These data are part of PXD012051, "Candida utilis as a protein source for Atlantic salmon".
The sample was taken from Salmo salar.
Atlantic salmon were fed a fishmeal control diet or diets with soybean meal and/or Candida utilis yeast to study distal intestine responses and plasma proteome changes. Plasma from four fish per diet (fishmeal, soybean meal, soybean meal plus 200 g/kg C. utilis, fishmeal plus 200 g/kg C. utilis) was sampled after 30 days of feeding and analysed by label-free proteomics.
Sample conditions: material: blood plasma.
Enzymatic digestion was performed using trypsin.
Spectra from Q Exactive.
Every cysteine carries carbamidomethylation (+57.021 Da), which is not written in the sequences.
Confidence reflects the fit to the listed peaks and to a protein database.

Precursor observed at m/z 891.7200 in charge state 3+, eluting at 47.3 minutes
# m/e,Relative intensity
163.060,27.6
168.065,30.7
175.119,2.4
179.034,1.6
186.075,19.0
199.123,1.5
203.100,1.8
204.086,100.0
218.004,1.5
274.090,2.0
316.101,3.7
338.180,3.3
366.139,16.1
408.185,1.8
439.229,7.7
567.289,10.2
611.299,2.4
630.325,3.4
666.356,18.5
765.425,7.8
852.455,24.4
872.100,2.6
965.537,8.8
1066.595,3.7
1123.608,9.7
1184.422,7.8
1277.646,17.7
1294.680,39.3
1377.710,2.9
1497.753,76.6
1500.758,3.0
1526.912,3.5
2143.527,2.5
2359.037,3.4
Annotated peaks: [(175.119, "y1 +R"), (338.180, "y2 +Y"), (439.229, "y3 +T"), (567.289, "y4 +Q"), (666.356, "y5 +V"), (765.425, "y6 +V"), (852.455, "y7 +S"), (965.537, "y8 +L"), (1066.595, "y9 +T"), (1123.608, "y10 +G"), (168.065, "HexNAc-2H2O"), (186.075, "HexNAc-H2O"), (204.086, "HexNAc"), (366.139, "HexHexNAc"), (1294.680, "Y0"), (1497.753, "Y1")]
Possible identities:
#1 GN[Glycan:HexNAc2Hex6]GTLSVVQTYR - fairly confident
PTMs: an N-glycan of composition HexNAc2Hex6 on N2
Precursor error: -2.0 ppm
Precursor neutral mass: 2672.138 Da